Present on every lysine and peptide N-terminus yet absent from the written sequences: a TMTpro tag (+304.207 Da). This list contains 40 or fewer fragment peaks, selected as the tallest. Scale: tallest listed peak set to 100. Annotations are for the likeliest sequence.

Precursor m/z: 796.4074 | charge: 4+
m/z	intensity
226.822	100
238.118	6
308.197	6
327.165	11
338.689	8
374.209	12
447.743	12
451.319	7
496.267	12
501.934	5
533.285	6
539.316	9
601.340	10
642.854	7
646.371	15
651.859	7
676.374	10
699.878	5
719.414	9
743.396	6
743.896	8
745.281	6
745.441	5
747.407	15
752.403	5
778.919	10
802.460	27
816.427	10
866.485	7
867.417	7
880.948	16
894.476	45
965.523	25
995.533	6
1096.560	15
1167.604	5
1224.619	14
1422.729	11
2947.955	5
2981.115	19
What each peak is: 533.285: y4, 646.371: y5 +L, 745.441: y6 +V, 802.460: y7 +G, 965.523: y8 +Y, 1096.560: y9 +M, 1167.604: y10 +A, 1224.619: y11 +G, 1422.729: y13 +PT, 539.316: b2 +AY, 676.374: b3 +H, 338.689: b3++, 747.407: b4 +A, 374.209: b4++, 894.476: b5 +F, 447.743: b5++, 496.267: b6++ +P, 601.340: b8++ +PL, 651.859: b9++ +T, 752.403: b11++ +NS, 816.427: b13++ +AG, 880.948: b14++ +E, 642.854: b9-H2O++, 699.878: b10-H2O++, 743.396: b11-H2O++, 743.896: b11-NH3++, 778.919: b12-H2O++, 719.414: a4, 866.485: a5, 308.197: internal-PPL, 327.165: internal-PTGA
Likeliest peptide: AYHAFPPLTNSAGEPTGAMYGVLNMLR
Confidence: 99%
Runners-up: none close
Mods: only the fixed ones
Monoisotopic mass: 3181.6014 Da
Precursor error: -0.3 ppm
Neutral mass: 3181.600 Da
Stretches of unproven order: A1-Y2, P7-L8, N10-S11, A12-G13, P15-T16, N24-R27

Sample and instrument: The proteins were cleaved with trypsin. Spectrometer: Orbitrap Fusion Lumos.